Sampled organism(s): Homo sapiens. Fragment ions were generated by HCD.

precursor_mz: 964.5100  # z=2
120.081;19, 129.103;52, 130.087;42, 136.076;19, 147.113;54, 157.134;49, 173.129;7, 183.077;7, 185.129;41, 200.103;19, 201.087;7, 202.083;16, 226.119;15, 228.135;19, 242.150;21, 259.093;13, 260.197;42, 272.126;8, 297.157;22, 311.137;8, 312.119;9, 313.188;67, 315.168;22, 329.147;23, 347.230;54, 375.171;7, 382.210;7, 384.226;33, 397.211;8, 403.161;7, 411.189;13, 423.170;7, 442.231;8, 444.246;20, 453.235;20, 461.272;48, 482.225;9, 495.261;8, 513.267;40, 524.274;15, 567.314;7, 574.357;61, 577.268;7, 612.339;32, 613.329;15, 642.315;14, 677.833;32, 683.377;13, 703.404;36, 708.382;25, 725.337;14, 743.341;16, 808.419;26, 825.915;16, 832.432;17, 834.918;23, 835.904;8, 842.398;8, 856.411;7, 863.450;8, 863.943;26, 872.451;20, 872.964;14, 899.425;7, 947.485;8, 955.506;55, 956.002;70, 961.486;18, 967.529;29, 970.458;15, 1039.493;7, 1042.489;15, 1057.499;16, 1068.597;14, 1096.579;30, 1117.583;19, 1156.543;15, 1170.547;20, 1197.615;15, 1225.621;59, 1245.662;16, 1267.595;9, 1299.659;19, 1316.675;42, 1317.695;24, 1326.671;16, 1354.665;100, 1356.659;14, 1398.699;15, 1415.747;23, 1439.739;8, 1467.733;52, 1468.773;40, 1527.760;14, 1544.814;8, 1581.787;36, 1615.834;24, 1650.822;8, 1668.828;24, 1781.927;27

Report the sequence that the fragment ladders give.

Precursor at m/z 964.5100 and 2+, hence neutral mass 1927.005 Da.

Reading from the C-terminal end, the y series starts at water plus a proton (19.018):
y1 147.113: +128.095 = K
y2 260.197: +113.084 = L/I
y3 347.230: +87.033 = S
y4 461.272: +114.042 = N
y5 574.357: +113.085 = L/I
y6 703.404: +129.047 = E
y7 832.432: +129.028 = E
y8 961.486: +129.054 = E
y9 1117.583: +156.097 = R
y11 1316.675: +199.092 = a mass that would fit A + Q
y12 1415.747: +99.072 = V
y14 1615.834: +200.087 = a mass that would fit A + E
Mass difference, last y ion to MH+: 312.18 = a stretch of undetermined residues

b ladder (N-terminus first), start = proton (1.007):
b2 185.129: +184.122 = a mass that would fit A + L/I
b3 313.188: +128.059 = Q
b4 384.226: +71.038 = A
b5 513.267: +129.041 = E
b6 612.339: +99.072 = V
b7 683.377: +71.038 = A
b9 967.529: +284.152 = a mass that would fit Q + R
b10 1096.579: +129.050 = E
b11 1225.621: +129.042 = E
b12 1354.665: +129.044 = E
b13 1467.733: +113.068 = L/I
b14 1581.787: +114.054 = N
b15 1668.828: +87.041 = S
b16 1781.927: +113.099 = L/I
How far from the last b ion to MH+ minus water? 128.08 = K

b 683.377 plus y 1117.583 differs from the neutral mass plus two protons by 128.06 = Q

Sequence with mass gaps: <gap 184.122>QAEVAQREEELNSLK. Leu and Ile weigh the same, so both are written L.

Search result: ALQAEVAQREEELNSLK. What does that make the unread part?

AL weighs 184.121, for the gap of 184.122.
Whole peptide: calculated 1927.001 Da, measured 1927.005.

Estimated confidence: 99%
Fragment ions: y1-18 = 129.103; y1-17 = 130.087; y1 = 147.113; a2 = 157.134; AE-18 internal = 183.077; b2 = 185.129; QA internal = 200.103; AE internal = 201.087; NS internal = 202.083; LN internal = 228.135; LQ internal = 242.150; EE internal = 259.093; y2 = 260.197; LNS-18 internal = 297.157; QAE-18 internal = 311.137; b3 = 313.188; LNS internal = 315.168; QAE internal = 329.147; y3 = 347.230; b4 = 384.226; LQAE internal = 442.231; y4-17 = 444.246; y4 = 461.272; b5-18 = 495.261; b5 = 513.267; y5 = 574.357; b6 = 612.339; b12(2+) = 677.833; b7 = 683.377; y6 = 703.404; y12(2+) = 708.382; y14(2+) = 808.419; b15-18(2+) = 825.915; y7 = 832.432; b15(2+) = 834.918; y15-18(2+) = 863.450; y15-17(2+) = 863.943; y15(2+) = 872.451; p-18(2+) = 955.506; p-17(2+) = 956.002; y8 = 961.486; b9 = 967.529; b10 = 1096.579; y9 = 1117.583; b11 = 1225.621; y10 = 1245.662; y11-17 = 1299.659; y11 = 1316.675; a12 = 1326.671; b12 = 1354.665; y12 = 1415.747; b13 = 1467.733; y13-17 = 1527.760; y13 = 1544.814; b14 = 1581.787; y14 = 1615.834; b15-18 = 1650.822; b15 = 1668.828; b16 = 1781.927